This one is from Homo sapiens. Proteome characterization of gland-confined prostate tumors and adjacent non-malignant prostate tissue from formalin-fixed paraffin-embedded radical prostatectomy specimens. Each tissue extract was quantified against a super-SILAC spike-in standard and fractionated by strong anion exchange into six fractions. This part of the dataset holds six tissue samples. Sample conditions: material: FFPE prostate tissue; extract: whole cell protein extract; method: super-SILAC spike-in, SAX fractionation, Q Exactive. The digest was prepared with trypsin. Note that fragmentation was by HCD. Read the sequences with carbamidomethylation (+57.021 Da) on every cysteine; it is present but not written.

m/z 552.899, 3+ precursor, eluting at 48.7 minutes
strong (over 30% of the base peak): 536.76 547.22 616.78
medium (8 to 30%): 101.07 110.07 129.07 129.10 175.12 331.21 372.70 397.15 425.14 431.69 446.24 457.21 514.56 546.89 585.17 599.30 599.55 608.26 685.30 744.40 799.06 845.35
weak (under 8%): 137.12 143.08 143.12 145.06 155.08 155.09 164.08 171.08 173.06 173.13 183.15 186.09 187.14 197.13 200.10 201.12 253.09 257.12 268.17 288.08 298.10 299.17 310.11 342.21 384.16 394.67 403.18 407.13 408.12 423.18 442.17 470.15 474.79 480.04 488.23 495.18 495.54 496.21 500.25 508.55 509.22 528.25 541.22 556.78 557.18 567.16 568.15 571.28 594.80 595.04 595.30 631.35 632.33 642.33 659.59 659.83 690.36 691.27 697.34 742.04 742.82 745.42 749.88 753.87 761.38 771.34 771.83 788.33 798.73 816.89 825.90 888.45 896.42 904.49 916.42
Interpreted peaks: 175.12 (y1), 495.18 (y3), 403.18 (y6²⁺), 431.69 (y7²⁺), 488.23 (y8²⁺), 536.76 (y9²⁺), 616.78 (y10²⁺), 685.30 (y11²⁺), 457.21 (y11³⁺), 742.82 (y12²⁺), 514.56 (y13³⁺), 173.06 (b2), 288.08 (b3), 425.14 (b4), 585.17 (b5), 788.33 (y6-NH3), 394.67 (y6-NH3²⁺), 845.35 (y7-NH3), 423.18 (y7-NH3²⁺), 528.25 (y9-NH3²⁺), 608.26 (y10-NH3²⁺), 407.13 (b4-H2O), 408.12 (b4-NH3), 567.16 (b5-H2O), 145.06 (a2), 397.15 (a4), 557.18 (a5), 546.89 (precursor-H2O³⁺), 547.22 (precursor-NH3³⁺), 155.08 (internal-GP), 253.09 (internal-DH), 268.17 (internal-PLG), 298.10 (internal-HC), 310.11 (internal-GDH), 470.15 (internal-GDHC), 110.07 (imm H)
Proposed peptides:
1. N[Deamidated]GDHCPLGPGRCCR (99%)
Modifications: deamidation on N1
Theoretical neutral mass: 1655.6715 Da
Cleavages seen: 10 of 13
Source protein: Growth/differentiation factor 15 (GDF15, Q99988)
Position in protein: 199-212
Taxon: Homo sapiens
Neutral mass: 1655.675 Da
Order not shown by the fragments: P9-R11